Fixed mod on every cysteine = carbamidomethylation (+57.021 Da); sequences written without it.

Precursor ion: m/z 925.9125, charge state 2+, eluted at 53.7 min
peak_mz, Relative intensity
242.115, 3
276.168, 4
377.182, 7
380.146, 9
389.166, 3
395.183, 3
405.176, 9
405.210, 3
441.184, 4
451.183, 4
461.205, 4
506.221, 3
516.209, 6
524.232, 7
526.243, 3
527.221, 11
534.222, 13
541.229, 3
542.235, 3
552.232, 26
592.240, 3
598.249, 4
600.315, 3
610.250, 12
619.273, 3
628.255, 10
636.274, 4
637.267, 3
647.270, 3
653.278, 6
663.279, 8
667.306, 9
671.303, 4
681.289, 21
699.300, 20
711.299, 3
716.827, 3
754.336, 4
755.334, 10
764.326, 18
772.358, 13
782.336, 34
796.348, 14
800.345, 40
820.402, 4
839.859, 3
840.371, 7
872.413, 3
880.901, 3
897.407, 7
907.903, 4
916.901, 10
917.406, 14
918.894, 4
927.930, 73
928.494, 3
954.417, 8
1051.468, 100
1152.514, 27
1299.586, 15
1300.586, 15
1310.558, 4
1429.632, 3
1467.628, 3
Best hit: unknown

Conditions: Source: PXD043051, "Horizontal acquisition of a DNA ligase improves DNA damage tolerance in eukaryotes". Taxon: Adineta vaga. Conditions of this sample: material: whole animal soluble protein extract. Enzyme: trypsin. Acquired on timsTOF Pro.